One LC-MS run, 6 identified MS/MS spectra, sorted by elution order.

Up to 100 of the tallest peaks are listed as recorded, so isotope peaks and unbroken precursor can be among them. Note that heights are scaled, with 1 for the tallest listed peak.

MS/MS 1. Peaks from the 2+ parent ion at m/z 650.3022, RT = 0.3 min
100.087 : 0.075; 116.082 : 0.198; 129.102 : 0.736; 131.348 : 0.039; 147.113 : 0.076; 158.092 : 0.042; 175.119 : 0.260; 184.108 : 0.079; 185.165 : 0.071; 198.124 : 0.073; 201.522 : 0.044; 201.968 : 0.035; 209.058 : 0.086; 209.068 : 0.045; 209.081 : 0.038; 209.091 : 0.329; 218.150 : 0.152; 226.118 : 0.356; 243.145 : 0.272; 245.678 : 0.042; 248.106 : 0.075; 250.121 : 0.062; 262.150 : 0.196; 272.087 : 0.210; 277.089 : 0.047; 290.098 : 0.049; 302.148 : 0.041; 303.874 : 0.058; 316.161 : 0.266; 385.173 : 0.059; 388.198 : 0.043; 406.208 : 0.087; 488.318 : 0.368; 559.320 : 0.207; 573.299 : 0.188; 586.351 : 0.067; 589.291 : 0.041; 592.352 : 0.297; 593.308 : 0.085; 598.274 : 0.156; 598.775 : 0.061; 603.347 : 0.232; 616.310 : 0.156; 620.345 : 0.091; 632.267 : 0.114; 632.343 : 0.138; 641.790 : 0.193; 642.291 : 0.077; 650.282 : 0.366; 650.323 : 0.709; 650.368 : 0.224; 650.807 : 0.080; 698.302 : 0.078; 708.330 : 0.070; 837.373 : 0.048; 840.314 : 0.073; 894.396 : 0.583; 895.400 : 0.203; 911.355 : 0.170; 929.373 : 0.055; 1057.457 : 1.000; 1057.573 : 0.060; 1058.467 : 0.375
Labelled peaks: 129.10 [y(1)-H2O] | 147.11 [y(1)] | 218.15 [y(2)] | 226.12 [b(2)-NH3] | 243.15 [b(2)] | 388.20 [b(3)-H2O] | 406.21 [b(3)] | 593.31 [y(5)] | 641.79 [prec-NH3 2+] | 642.29 [prec-NH3 2+ iso1] | 708.33 [y(6)] | 837.37 [y(7)] | 894.40 [y(8)] | 895.40 [y(8) iso1] | 1057.46 [y(9)] | 1058.47 [y(9) iso1]
Best candidate: NKYGEDSC(+57.02)KAK [confident]
Molecular formula: C53H86N16O20S; Mass error: -2.0 ppm; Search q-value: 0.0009

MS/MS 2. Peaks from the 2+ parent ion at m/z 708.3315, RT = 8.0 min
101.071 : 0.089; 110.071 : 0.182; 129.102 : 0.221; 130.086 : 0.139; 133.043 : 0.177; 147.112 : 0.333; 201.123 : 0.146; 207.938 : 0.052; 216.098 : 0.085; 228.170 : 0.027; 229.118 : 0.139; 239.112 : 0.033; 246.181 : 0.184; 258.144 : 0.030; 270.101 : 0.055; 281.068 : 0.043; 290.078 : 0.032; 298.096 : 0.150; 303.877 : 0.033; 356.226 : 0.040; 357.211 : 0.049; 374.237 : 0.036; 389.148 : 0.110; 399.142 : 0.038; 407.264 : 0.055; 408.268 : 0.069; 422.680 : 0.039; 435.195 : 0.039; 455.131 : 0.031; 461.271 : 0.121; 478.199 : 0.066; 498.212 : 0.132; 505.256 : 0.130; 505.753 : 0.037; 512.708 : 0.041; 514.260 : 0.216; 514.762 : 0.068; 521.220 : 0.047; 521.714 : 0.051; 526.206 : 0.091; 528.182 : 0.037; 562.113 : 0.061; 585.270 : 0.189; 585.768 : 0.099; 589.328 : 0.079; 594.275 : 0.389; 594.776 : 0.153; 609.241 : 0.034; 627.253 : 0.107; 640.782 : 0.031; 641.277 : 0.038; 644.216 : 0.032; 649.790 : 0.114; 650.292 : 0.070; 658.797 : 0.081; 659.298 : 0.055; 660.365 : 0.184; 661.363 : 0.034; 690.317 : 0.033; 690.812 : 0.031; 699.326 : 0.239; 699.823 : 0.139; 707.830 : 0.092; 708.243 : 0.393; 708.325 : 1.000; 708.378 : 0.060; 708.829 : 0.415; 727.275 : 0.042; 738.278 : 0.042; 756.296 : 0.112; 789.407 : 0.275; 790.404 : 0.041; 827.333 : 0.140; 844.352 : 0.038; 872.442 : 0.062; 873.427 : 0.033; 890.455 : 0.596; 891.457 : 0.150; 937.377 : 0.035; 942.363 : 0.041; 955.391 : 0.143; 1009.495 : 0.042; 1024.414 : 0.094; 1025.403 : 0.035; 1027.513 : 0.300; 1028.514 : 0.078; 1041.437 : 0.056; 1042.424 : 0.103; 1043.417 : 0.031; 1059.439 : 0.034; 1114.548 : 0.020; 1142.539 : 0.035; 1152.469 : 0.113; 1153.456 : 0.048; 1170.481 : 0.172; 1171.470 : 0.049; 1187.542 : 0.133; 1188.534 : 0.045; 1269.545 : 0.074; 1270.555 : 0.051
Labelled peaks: 101.07 [imm Q] | 110.07 [imm H] | 129.10 [y(1)-H2O] | 130.09 [y(1)-NH3] | 133.04 [imm C(cam)] | 147.11 [y(1)] | 201.12 [a(2)] | 216.10 [int(QS)] | 228.17 [y(2)-H2O] | 229.12 [b(2)] | 239.11 [int(HT)] | 246.18 [y(2)] | 270.10 [int(C(+57.02)H-CO)] | 290.08 [int(EC(+57.02))] | 298.10 [int(C(+57.02)H)] | 356.23 [y(3)-H2O] | 357.21 [y(3)-NH3] | 374.24 [y(3)] | 389.15 [b(3)] | 399.14 [int(C(+57.02)HT)] | 461.27 [y(4)] | 478.20 [b(8) 2+] | 498.21 [a(4)] | 505.26 [y(9)-H2O 2+] | 505.75 [y(9)-H2O 2+ iso1] | 512.71 [b(9)-H2O 2+] | 514.26 [y(9) 2+] | 514.76 [y(9) 2+ iso1] | 521.71 [b(9) 2+] | 526.21 [b(4)] | 528.18 [int(EC(+57.02)HT)] | 585.27 [y(10)-H2O 2+] | 585.77 [y(10)-H2O 2+ iso1] | 589.33 [y(5)] | 594.28 [y(10) 2+] | 594.78 [y(10) 2+ iso1] | 609.24 [b(5)-H2O] | 627.25 [b(5)] | 649.79 [y(11)-H2O 2+] | 650.29 [y(11)-H2O 2+ iso1] | 658.80 [y(11) 2+] | 659.30 [y(11) 2+ iso1] | 660.37 [y(6)] | 661.36 [y(6) iso1] | 699.33 [prec-H2O 2+] | 699.82 [prec-H2O 2+ iso1] | 756.30 [b(6)] | 789.41 [y(7)] | 790.40 [y(7) iso1] | 827.33 [b(7)] | 872.44 [y(8)-H2O] | 873.43 [y(8)-NH3] | 890.46 [y(8)] | 891.46 [y(8) iso1] | 937.38 [b(8)-H2O] | 955.39 [b(8)] | 1009.50 [y(9)-H2O] | 1024.41 [b(9)-H2O] | 1025.40 [b(9)-NH3] | 1027.51 [y(9)] | 1028.51 [y(9) iso1] | 1042.42 [b(9)] | 1152.47 [b(10)-H2O] | 1153.46 [b(10)-NH3] | 1170.48 [b(10)] | 1187.54 [y(10)] | 1269.55 [b(11)] | 1270.56 [b(11) iso1]
Best candidate: VEC(+57.02)HTEAQSQVK [confident]
Molecular formula: C57H94N18O22S; Mass error: -1.9 ppm; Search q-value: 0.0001

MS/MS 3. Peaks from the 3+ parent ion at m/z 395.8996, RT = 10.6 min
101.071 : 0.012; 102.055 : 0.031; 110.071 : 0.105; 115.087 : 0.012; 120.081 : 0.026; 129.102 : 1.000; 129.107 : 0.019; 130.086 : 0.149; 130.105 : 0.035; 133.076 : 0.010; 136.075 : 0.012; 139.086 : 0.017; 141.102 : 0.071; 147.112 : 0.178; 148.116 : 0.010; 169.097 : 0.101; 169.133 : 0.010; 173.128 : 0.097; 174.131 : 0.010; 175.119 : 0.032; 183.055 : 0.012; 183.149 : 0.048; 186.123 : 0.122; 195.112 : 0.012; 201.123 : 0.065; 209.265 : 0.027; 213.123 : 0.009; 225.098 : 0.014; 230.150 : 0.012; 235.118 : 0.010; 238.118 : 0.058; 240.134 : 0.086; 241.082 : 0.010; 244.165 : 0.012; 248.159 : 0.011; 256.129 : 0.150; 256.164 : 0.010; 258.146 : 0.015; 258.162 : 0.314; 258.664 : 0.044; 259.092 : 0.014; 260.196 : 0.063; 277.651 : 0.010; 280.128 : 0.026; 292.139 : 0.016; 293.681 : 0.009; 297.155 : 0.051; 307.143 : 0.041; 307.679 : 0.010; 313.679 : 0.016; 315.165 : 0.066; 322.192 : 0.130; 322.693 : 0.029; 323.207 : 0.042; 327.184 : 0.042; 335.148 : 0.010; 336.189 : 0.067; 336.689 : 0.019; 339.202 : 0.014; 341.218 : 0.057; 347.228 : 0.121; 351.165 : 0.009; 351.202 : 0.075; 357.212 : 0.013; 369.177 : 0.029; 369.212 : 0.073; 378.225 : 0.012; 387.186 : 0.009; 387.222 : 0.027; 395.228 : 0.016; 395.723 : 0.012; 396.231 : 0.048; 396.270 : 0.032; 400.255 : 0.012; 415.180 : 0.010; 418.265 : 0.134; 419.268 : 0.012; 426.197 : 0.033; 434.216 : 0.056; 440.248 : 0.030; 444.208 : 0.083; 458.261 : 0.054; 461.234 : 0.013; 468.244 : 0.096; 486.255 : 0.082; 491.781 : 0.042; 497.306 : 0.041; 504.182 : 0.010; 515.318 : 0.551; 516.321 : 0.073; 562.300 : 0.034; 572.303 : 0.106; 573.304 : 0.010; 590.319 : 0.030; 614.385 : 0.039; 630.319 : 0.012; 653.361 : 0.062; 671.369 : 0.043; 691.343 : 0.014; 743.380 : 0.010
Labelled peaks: 102.06 [imm E] | 129.10 [y(1)-H2O] | 130.09 [y(1)-NH3] | 130.11 [y(1)-H2O iso1] | 147.11 [y(1)] | 148.12 [y(1) iso1] | 169.10 [b(2)-NH3] | 186.12 [b(2)] | 201.12 [y(4)-NH3 2+] | 230.15 [int(KE-CO)] | 238.12 [int(PAS-H2O)] | 240.13 [int(KE-H2O)] | 241.08 [int(EE-H2O)] | 256.13 [int(PAS)] | 258.15 [int(KE)] | 258.16 [y(5) 2+] | 258.66 [y(5) 2+ iso1] | 259.09 [int(EE)] | 260.20 [y(2)] | 277.65 [b(5)-H2O 2+] | 297.16 [b(3)-H2O] | 315.17 [b(3)] | 327.18 [b(6)-H2O 2+] | 336.19 [b(6) 2+] | 336.69 [b(6) 2+ iso1] | 339.20 [int(EKV-H2O)] | 347.23 [y(3)] | 357.21 [int(EKV)] | 369.18 [int(KEE-H2O)] | 369.21 [int(PASL)] | 387.19 [int(KEE)] | 400.26 [y(4)-H2O] | 418.27 [y(4)] | 419.27 [y(4) iso1] | 426.20 [b(4)-H2O] | 444.21 [b(4)] | 486.26 [int(EEKV)] | 491.78 [y(9)-H2O 2+] | 497.31 [y(5)-H2O] | 515.32 [y(5)] | 516.32 [y(5) iso1] | 572.30 [b(5)] | 573.30 [b(5) iso1] | 614.39 [y(6)] | 653.36 [b(6)-H2O] | 671.37 [b(6)]
Best candidate: GKEEKVPASLK [confident]
Molecular formula: C52H92N14O17; Mass error: +0.4 ppm; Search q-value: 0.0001

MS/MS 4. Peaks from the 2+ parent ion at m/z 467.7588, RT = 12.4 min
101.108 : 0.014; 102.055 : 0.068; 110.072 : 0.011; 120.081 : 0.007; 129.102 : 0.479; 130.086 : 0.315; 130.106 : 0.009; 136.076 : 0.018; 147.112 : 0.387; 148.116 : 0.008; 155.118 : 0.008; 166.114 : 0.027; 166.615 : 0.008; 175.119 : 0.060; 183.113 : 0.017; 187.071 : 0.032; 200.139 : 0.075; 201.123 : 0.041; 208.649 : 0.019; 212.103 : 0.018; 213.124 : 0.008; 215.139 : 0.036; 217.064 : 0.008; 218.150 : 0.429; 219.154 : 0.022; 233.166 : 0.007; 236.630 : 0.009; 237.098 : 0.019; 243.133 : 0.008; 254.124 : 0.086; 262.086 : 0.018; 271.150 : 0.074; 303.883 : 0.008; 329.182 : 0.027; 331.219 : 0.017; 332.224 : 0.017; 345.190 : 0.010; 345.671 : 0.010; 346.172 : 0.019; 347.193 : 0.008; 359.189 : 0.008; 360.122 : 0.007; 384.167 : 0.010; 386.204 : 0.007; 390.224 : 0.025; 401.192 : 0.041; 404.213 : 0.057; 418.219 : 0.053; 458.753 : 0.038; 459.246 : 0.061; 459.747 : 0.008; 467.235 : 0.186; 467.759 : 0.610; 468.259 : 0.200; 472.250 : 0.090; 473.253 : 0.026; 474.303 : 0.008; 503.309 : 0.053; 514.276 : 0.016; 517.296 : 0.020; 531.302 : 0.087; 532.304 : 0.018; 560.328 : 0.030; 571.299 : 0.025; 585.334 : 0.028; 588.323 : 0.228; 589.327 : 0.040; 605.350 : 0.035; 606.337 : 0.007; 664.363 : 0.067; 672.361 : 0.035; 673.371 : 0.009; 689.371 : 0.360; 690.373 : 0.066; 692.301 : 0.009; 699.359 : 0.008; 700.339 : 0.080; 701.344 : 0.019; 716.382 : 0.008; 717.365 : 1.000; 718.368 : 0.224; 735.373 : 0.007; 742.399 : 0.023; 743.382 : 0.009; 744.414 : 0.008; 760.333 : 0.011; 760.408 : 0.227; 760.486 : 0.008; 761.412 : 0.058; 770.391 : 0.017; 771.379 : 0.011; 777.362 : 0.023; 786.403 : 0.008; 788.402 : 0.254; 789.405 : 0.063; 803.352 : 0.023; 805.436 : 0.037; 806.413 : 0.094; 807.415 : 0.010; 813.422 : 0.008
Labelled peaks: 101.11 [imm K] | 102.06 [imm E] | 120.08 [imm F] | 129.10 [y(1)-H2O] | 130.09 [y(1)-NH3] | 130.11 [y(1)-H2O iso1] | 147.11 [y(1)] | 148.12 [y(1) iso1] | 187.07 [int(GE)] | 200.14 [y(2)-H2O] | 201.12 [y(2)-NH3] | 218.15 [y(2)] | 219.15 [y(2) iso1] | 254.12 [b(2)-NH3] | 271.15 [b(2)] | 329.18 [y(3)-H2O] | 347.19 [y(3)] | 359.19 [b(6) 2+] | 386.20 [y(4)-H2O] | 390.22 [a(3)] | 401.19 [b(3)-NH3] | 404.21 [y(4)] | 418.22 [b(3)] | 458.75 [prec-H2O 2+] | 459.25 [prec-NH3 2+] | 459.75 [prec-NH3 2+ iso1] | 467.76 [prec 2+] | 468.26 [prec 2+ iso1] | 503.31 [a(4)] | 514.28 [b(4)-NH3] | 517.30 [y(5)] | 531.30 [b(4)] | 532.30 [b(4) iso1] | 560.33 [a(5)] | 571.30 [b(5)-NH3] | 588.32 [b(5)] | 589.33 [b(5) iso1] | 664.36 [y(6)] | 689.37 [a(6)] | 690.37 [a(6) iso1] | 699.36 [b(6)-H2O] | 700.34 [b(6)-NH3] | 701.34 [b(6)-NH3 iso1] | 717.37 [b(6)] | 718.37 [b(6) iso1] | 760.41 [a(7)] | 761.41 [a(7) iso1] | 770.39 [b(7)-H2O] | 771.38 [b(7)-NH3] | 788.40 [b(7)] | 789.41 [b(7) iso1]
Best candidate: NRFLGEAK [confident]
Molecular formula: C41H67N13O12; Mass error: -0.2 ppm; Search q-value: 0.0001

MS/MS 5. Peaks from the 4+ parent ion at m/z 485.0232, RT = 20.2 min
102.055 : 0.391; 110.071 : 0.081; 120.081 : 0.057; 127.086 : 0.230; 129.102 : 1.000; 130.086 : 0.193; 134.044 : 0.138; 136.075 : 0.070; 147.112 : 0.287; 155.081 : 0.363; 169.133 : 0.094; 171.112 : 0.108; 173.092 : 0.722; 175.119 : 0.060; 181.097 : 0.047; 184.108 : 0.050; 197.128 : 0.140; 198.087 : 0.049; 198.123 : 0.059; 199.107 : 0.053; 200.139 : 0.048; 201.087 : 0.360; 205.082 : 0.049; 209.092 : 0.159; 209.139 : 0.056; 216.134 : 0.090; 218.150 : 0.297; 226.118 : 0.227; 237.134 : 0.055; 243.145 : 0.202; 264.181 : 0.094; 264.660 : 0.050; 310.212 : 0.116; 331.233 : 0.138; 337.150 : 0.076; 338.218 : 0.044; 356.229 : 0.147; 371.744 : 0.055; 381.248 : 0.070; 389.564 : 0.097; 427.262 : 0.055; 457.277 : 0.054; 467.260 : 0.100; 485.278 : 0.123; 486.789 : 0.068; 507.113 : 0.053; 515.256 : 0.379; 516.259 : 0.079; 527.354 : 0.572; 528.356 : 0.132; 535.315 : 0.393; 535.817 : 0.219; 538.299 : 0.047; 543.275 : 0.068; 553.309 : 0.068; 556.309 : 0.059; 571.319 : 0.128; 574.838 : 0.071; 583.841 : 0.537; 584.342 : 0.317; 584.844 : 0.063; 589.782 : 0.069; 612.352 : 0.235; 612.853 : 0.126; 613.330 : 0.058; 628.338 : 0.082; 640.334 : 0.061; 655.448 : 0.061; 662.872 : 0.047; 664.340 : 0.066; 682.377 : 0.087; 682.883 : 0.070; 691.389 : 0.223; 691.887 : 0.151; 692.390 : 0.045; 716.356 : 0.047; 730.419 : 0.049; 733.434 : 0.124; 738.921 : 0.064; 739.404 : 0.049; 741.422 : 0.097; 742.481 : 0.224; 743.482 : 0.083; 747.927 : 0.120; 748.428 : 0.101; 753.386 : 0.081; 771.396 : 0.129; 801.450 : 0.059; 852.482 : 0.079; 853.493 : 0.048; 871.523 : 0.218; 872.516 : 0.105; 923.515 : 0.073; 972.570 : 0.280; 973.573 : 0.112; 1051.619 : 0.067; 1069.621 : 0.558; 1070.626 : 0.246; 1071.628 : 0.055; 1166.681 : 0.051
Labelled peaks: 102.06 [imm E] | 127.09 [int(GP-CO)] | 129.10 [y(1)-H2O] | 130.09 [y(1)-NH3] | 147.11 [y(1)] | 155.08 [int(GP)] | 169.13 [int(PV-CO)] | 171.11 [int(IG)] | 173.09 [a(2)] | 181.10 [int(PT-H2O)] | 197.13 [int(PV)] | 198.12 [int(SK-H2O)] | 199.11 [int(PT)] | 200.14 [y(2)-H2O] | 201.09 [b(2)] | 216.13 [int(SK)] | 218.15 [y(2)] | 243.15 [int(NK)] | 264.18 [y(5) 2+] | 310.21 [int(PVI)] | 331.23 [y(3)] | 356.23 [int(NKI)] | 371.74 [y(7) 2+] | 381.25 [int(PVIA)] | 389.56 [y(11) 3+] | 427.26 [y(8)-H2O 2+] | 467.26 [y(18) 4+] | 486.79 [y(9) 2+] | 527.35 [y(5)] | 528.36 [y(5) iso1] | 535.32 [y(10) 2+] | 535.82 [y(10) 2+ iso1] | 538.30 [b(5)-H2O] | 543.28 [int(PTESK)] | 556.31 [b(5)] | 574.84 [y(11)-H2O 2+] | 583.84 [y(11) 2+] | 584.34 [y(11) 2+ iso1] | 584.84 [y(11) 2+ iso2] | 589.78 [b(12)-NH3 2+] | 612.35 [y(12) 2+] | 612.85 [y(12) 2+ iso1] | 613.33 [b(6)] | 655.45 [y(6)] | 662.87 [y(13) 2+] | 682.38 [y(14)-H2O 2+] | 682.88 [y(14)-H2O 2+ iso1] | 691.39 [y(14) 2+] | 691.89 [y(14) 2+ iso1] | 692.39 [y(14) 2+ iso2] | 738.92 [y(15)-H2O 2+] | 742.48 [y(7)] | 743.48 [y(7) iso1] | 747.93 [y(15) 2+] | 748.43 [y(15) 2+ iso1] | 753.39 [b(8)-H2O] | 771.40 [b(8)] | 871.52 [y(8)] | 972.57 [y(9)] | 973.57 [y(9) iso1] | 1051.62 [y(10)-H2O] | 1069.62 [y(10)] | 1070.63 [y(10) iso1] | 1071.63 [y(10) iso2] | 1166.68 [y(11)]
Best candidate: AENKIGTGPPTESKPVIAK [confident]
Molecular formula: C85H145N23O28; Mass error: +0.4 ppm; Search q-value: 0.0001

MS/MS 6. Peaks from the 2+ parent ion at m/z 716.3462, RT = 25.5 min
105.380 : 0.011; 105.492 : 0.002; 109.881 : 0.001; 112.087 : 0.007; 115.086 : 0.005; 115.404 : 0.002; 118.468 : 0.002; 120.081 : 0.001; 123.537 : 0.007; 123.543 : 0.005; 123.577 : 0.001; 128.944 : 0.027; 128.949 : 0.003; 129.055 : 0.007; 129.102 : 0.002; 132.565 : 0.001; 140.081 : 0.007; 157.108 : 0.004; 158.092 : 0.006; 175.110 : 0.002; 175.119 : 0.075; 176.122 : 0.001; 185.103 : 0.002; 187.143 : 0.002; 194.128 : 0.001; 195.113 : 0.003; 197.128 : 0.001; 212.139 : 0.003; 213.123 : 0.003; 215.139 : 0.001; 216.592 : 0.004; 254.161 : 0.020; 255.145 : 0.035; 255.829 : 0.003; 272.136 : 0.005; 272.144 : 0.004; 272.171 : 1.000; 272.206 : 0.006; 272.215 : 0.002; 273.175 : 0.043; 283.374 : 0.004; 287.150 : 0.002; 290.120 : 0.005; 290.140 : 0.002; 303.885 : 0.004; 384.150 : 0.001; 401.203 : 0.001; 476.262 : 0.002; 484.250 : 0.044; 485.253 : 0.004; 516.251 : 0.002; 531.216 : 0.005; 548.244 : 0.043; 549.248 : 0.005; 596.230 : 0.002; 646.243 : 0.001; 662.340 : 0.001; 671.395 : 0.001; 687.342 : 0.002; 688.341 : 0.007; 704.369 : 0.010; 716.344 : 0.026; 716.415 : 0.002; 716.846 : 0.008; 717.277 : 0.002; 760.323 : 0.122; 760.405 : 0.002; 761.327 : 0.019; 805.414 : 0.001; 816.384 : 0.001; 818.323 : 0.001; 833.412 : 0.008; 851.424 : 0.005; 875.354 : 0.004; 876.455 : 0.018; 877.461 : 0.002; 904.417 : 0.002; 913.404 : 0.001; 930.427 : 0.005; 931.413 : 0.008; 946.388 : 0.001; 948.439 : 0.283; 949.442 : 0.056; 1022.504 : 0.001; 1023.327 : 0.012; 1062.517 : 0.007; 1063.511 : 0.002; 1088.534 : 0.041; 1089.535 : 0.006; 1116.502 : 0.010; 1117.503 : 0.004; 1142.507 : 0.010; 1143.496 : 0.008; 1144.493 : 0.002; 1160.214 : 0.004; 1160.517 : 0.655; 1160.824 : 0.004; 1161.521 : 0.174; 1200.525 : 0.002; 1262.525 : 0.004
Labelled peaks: 112.09 [imm R-NH3] | 120.08 [imm F] | 157.11 [y(1)-H2O] | 158.09 [y(1)-NH3] | 175.12 [y(1)] | 176.12 [y(1) iso1] | 187.14 [a(2)] | 197.13 [b(2)-H2O] | 215.14 [b(2)] | 254.16 [y(2)-H2O] | 255.15 [y(2)-NH3] | 272.17 [y(2)] | 273.18 [y(2) iso1] | 401.20 [b(4)] | 484.25 [y(4)] | 485.25 [y(4) iso1] | 516.25 [y(8) 2+] | 548.24 [int(DFRE)] | 549.25 [int(DFRE) iso1] | 687.34 [b(6)-NH3] | 704.37 [b(6)] | 716.34 [prec 2+] | 716.85 [prec 2+ iso1] | 805.41 [a(7)] | 816.38 [b(7)-NH3] | 833.41 [b(7)] | 930.43 [b(8)-H2O] | 931.41 [b(8)-NH3] | 948.44 [b(8)] | 949.44 [b(8) iso1] | 1142.51 [b(10)-H2O] | 1143.50 [b(10)-NH3] | 1144.49 [b(10)-NH3 iso1] | 1160.52 [b(10)] | 1161.52 [b(10) iso1] | 1200.53 [y(10)-NH3]
Best candidate: LTADFREDPDPR [probable]
Molecular formula: C61H94N18O22; Mass error: -0.8 ppm; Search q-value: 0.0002

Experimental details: The specimen is from Homo sapiens. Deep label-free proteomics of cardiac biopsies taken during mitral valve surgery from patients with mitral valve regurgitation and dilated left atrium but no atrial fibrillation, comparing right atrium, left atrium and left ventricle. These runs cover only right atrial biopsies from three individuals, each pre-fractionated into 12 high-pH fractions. Sample conditions: material: right atrium biopsy; clinical group: mitral valve regurgitation; fraction: 3. Enzyme used for proteolysis: trypsin. The peptide ions were fragmented by HCD; the mass spectrometer was Q Exactive.